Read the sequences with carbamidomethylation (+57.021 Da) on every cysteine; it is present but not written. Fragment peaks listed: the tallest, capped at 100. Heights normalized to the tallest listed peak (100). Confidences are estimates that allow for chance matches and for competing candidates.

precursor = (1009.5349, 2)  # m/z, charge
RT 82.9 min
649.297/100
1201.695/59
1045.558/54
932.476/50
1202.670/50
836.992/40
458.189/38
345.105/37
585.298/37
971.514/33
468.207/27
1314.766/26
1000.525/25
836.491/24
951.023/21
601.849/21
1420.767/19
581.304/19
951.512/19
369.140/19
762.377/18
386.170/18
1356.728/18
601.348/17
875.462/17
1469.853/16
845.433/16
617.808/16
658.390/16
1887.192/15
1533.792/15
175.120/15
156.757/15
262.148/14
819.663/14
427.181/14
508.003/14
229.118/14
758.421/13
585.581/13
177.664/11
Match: QAGEVIFADVLLLPNGM[Oxidation]SK
Estimated confidence: probable
Modified residues: oxidation on M17; Molecular formula: C90H148N22O28S; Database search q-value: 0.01
Fragment matches: 369.140 -> b4-NH3, 386.170 -> b4, 468.207 -> b5-NH3, 581.304 -> b6-NH3, 585.298 -> y6-CH4SO, 649.297 -> y6, 758.421 -> y14-H2O^2, 762.377 -> y7, 875.462 -> y8, 971.514 -> y9-NH3, 1000.525 -> precursor-H2O^2, 1420.767 -> y13

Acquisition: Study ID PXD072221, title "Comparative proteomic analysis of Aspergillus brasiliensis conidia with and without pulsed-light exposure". The sample material stems from Aspergillus brasiliensis CBS 101740. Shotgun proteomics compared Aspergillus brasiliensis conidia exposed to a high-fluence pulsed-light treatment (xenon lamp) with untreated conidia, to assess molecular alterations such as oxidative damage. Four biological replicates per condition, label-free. enzyme=trypsin. MS/MS acquired on Q Exactive HF.